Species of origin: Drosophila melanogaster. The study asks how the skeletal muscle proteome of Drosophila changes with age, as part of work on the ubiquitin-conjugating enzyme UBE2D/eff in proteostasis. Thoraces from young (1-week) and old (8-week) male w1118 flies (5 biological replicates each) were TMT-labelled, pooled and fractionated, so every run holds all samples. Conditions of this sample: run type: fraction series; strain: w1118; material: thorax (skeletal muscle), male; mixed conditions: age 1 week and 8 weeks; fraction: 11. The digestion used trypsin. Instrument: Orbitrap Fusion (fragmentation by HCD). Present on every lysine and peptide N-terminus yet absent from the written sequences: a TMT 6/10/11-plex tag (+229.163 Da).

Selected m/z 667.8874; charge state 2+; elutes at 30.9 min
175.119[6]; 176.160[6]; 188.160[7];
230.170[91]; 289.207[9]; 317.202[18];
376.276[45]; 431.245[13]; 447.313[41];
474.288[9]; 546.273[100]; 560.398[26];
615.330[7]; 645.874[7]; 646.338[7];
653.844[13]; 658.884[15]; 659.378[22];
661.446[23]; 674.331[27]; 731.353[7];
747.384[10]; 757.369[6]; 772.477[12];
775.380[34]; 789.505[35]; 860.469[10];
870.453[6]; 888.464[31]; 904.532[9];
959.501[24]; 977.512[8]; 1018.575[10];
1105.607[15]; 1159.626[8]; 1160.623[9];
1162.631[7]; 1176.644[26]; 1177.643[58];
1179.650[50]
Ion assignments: 230.170 -> whole tag | 289.207 -> a1 | 317.202 -> b1 | 376.276 -> y1 | 431.245 -> b2 | 447.313 -> y2 | 546.273 -> b3 | 560.398 -> y3 | 646.338 -> a4 | 658.884 -> parent-H2O^2+ | 659.378 -> parent-NH3^2+ | 661.446 -> y4 | 674.331 -> b4 | 747.384 -> a5 | 757.369 -> b5-H2O | 772.477 -> y5-NH3 | 775.380 -> b5 | 789.505 -> y5 | 860.469 -> a6 | 870.453 -> b6-H2O | 888.464 -> b6 | 904.532 -> y6 | 959.501 -> b7 | 1018.575 -> y7
Top candidate: SNDQTLAK
Estimated confidence: secure, 99%
Calculated mass: 1333.7607 Da; Intensity explained: 72%; Bond coverage: 7 of 7; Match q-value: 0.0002; Measured neutral mass: 1333.760 Da